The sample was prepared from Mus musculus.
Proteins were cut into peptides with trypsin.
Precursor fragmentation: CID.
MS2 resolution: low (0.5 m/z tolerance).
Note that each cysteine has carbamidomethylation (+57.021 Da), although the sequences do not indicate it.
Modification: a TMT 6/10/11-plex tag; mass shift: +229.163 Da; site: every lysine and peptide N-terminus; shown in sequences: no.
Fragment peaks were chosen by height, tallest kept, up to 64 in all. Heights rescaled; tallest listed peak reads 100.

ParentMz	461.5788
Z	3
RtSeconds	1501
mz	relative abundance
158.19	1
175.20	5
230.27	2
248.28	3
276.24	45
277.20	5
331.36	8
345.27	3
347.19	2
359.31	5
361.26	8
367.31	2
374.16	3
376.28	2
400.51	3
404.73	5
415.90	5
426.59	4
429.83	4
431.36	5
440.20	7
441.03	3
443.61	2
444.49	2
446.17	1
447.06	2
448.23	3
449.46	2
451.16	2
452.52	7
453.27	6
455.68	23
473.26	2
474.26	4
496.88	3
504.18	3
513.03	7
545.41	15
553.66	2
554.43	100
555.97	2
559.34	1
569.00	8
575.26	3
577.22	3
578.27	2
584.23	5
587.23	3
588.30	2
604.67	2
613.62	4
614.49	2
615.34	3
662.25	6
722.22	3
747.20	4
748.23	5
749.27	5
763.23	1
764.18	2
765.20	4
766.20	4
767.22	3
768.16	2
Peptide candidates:
1) EPGAHSALDTR	99%
PTMs: only the fixed ones
Chemical formula: C55[13C]4H96N17[15N]O20
Theoretical neutral mass: 1381.7153 Da
Error: -0.5 ppm
Matched intensity: 47%
Cleavages seen: 6 of 10
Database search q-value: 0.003
From protein: Secretogranin-1 (Chgb, P16014)
Location: 423-433
Residues whose order the peaks leave open: P2-A4, A7-D9
Explained peaks:
mz,ion
554.43,b9++
276.24,y2+
545.41,b9-H2O++
662.25,y6+
584.23,b4+
359.31,b1+
175.20,y1+
575.26,y5+